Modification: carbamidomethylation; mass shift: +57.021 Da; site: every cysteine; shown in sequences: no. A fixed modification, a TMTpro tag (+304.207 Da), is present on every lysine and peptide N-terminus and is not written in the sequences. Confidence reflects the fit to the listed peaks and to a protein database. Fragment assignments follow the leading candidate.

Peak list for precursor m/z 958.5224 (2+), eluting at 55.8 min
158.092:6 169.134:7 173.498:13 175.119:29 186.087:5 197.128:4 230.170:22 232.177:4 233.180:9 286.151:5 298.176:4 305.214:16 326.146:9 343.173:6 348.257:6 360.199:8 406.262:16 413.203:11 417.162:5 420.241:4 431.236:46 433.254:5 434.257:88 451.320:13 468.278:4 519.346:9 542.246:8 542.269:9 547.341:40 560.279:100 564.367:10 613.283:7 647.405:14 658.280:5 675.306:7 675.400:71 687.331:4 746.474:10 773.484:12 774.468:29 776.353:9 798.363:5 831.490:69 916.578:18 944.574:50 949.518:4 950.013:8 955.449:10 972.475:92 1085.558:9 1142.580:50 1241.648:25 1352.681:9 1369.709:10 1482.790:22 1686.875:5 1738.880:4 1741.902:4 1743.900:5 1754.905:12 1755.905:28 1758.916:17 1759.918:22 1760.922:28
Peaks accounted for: y1 +R (175.119); y3 +GQ (360.199); y4 +A (431.236); y5 +E (560.279); y6 +D (675.306); y7 +T (776.353); y9 +PV (972.475); y10 +I (1085.558); y11 +G (1142.580); y12 +V (1241.648); y13 +Q (1369.709); y14 +L (1482.790); b1 +E (434.257); b2 +L (547.341); b3 +Q (675.400); b4 +V (774.468); b5 +G (831.490); b6 +I (944.574); y1-NH3 (158.092); y2-NH3 (286.151); y3-NH3 (343.173); y5-H2O (542.269); y6-NH3 (658.280); y9-NH3 (955.449); y13-NH3 (1352.681); a1 (406.262); a2 (519.346); a3 (647.405); a4 (746.474); a6 (916.578); precursor-H2O²⁺ (949.518); precursor-NH3²⁺ (950.013); internal-PV-CO (169.134); internal-GQ (186.087); internal-PV (197.128); internal-PVT (298.176); internal-PVTD (413.203); internal-TDEA (417.162); internal-PVTDE (542.246); internal-PVTDEA (613.283); tag ion (305.214)
Best hit: ELQVGIPVTDEAGQR, 99%
Bond coverage: 12 of 14; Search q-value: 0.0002; Source protein: Sideroflexin-3 (Sfxn3, Q9JHY2); Location: 199-213; Neutral mass: 1915.030 Da; Residues the ladder does not order: P7-V8, G13-Q14

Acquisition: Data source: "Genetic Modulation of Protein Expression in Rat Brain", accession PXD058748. Species of origin: Rattus norvegicus. Sample details: material: whole brain. Proteolytic enzyme: trypsin. How were the spectra acquired? On Orbitrap Fusion, using HCD.